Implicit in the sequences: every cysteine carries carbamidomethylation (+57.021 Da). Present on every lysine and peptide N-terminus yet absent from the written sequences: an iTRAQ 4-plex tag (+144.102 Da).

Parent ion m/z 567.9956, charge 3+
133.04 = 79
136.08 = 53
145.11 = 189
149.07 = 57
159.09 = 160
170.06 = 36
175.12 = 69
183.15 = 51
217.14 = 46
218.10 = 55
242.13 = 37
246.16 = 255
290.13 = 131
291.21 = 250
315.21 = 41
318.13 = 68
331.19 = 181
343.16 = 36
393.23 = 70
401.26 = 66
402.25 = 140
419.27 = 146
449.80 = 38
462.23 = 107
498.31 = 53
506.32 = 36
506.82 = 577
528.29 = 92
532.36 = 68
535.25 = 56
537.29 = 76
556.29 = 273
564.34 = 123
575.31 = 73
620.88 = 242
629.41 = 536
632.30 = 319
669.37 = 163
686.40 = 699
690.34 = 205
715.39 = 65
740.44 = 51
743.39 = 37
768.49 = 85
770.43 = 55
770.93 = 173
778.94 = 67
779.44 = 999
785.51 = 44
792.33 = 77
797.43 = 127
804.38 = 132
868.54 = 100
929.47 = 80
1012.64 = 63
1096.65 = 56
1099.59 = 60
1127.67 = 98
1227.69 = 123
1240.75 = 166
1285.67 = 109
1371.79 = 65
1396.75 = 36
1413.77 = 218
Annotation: 291.21 [y1], 419.27 [y2], 532.36 [y3], 629.41 [y4], 315.21 [y4^2+], 785.51 [y5], 449.80 [y6^2+], 1012.64 [y7], 506.82 [y7^2+], 1127.67 [y8], 564.34 [y8^2+], 1240.75 [y9], 620.88 [y9^2+], 1371.79 [y10], 686.40 [y10^2+], 331.19 [b1], 462.23 [b2], 575.31 [b3], 690.34 [b4], 804.38 [b5], 537.29 [b7^2+], 401.26 [y2-H2O], 402.25 [y2-NH3], 768.49 [y5-NH3], 498.31 [y7-NH3^2+], 343.16 [internal LDN], 159.09 [Imm-W], 145.11 [tag ion]
Leading candidate: WMLDNLRPIQK - 0.99
Intensity explained: 52%
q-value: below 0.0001
From protein: Glycerol kinase 2 (Gk2, Q9WU65)
Protein's organism: Mus musculus
Measured neutral mass: 1700.965 Da
Residues whose order the peaks leave open: none

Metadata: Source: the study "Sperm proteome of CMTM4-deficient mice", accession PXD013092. The sample was prepared from Mus musculus. The sample: material: sperm; itraq mix: Cmtm4 knockout and wild type. Digestion protease: trypsin. MS/MS acquired on Q Exactive.